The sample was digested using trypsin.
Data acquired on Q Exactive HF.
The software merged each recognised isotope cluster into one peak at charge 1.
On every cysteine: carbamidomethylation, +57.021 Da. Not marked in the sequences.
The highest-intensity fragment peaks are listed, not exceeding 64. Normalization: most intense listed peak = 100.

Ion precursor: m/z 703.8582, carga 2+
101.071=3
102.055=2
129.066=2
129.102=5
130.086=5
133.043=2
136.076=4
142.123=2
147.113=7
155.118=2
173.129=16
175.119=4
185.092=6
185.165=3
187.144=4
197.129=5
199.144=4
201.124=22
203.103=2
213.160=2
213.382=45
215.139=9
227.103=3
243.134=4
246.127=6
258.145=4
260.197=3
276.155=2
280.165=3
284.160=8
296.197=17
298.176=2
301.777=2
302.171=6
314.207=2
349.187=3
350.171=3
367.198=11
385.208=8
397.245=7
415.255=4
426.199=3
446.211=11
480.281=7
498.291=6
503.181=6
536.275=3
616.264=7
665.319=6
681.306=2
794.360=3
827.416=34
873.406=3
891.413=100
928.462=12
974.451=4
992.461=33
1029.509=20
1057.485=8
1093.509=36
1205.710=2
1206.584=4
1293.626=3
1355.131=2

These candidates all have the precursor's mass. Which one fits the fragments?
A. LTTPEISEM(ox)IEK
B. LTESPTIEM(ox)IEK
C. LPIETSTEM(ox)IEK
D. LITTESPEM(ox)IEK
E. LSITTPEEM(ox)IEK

E fits best.

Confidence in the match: very strong, 99%
Matched peaks: 102.055 imm(E); 129.102 y1-H2O; 130.086 y1-NH3; 147.113 y1; 173.129 a2; 185.092 internal-TT-H2O; 187.144 internal-IT-CO; 197.129 internal-IT-H2O; 201.124 b2; 203.103 internal-TT; 215.139 internal-IT; 227.103 internal-PE; 243.134 internal-IE; 258.145 y2-H2O; 276.155 y2; 284.160 internal-SIT-H2O; 296.197 b3-H2O; 302.171 internal-SIT; 314.207 b3; 397.245 b4-H2O; 415.255 b4; 446.211 y7²⁺; 498.291 b5-H2O; 503.181 internal-PEEM(ox); 536.275 y4; 616.264 internal-PEEM(ox)I; 665.319 y5; 794.360 y6; 827.416 y7-CH4SO; 873.406 y7-H2O; 891.413 y7; 928.462 y8-CH4SO; 974.451 y8-H2O; 992.461 y8; 1029.509 y9-CH4SO; 1093.509 y9; 1206.584 y10; 1293.626 y11